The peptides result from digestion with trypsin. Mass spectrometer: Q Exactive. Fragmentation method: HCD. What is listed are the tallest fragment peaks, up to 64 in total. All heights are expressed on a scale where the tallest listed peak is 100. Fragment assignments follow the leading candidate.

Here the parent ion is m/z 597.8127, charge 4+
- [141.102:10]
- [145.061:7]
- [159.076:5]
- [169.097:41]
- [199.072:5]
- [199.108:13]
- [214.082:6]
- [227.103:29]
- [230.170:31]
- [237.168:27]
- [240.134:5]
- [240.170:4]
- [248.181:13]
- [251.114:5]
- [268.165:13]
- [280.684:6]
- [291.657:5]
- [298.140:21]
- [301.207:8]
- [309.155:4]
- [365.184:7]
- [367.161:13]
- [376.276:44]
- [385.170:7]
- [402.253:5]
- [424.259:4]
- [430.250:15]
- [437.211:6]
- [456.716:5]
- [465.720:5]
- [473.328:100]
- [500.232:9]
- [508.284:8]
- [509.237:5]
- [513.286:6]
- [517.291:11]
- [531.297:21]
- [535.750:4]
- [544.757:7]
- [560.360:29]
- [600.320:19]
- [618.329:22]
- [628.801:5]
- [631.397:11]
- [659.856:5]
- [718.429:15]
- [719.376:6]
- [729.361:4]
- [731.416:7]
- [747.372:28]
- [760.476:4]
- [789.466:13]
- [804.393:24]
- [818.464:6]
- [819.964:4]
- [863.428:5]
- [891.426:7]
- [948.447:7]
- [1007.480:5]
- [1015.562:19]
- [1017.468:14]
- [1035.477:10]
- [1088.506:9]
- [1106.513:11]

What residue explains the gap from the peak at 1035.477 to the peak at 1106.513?
The residue matching the gap of 71.036 is alanine (A), residue mass 71.037.

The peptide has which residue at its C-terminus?
K = lysine.

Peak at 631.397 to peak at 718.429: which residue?
Subtraction gives 87.032, which matches the residue mass of serine (S) (87.032).

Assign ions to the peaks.
y(1) +K[TMT6plex] at 376.28, y(2) +P at 473.33, y(2)^2+ at 237.17, y(3) +S at 560.36, y(3)^2+ at 280.68, y(4) +A at 631.40, y(5) +S at 718.43, y(6) +A at 789.47, y(8) +PE at 1015.56, y(8)^2+ at 508.28, b(1) +[TMT6plex]-A at 301.21, b(2) +E at 430.25, b(3) +T at 531.30, b(4) +S at 618.33, b(5) +E at 747.37, b(6) +G at 804.39, b(7) +S at 891.43, b(8) +G at 948.45, b(9) +S at 1035.48, b(10) +A at 1106.51, b(3)-H2O at 513.29, b(4)-H2O at 600.32, b(5)-H2O at 729.36, b(9)-H2O at 1017.47, b(10)-H2O at 1088.51, a(2) at 402.25, a(5) at 719.38, a(7) at 863.43, a(9) at 1007.48, int AP-CO at 141.10, int GS at 145.06, int SA at 159.08, int AP at 169.10, int PE-CO at 199.11, int PE at 227.10, int APA at 240.13, int PAV at 268.17, int PEA at 298.14, int PEAS at 385.17, intact tag at 230.17

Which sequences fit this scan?
  [TMT6plex]-AETSEGSGSAPAVPEASASPK[TMT6plex] | 0.99

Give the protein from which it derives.
Methyl-CpG-binding protein 2 (MECP2, P51608), residues 62 to 82.

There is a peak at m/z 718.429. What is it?
m/z 718.429: y(5), the last 5 residues (SASPK), charge 1+.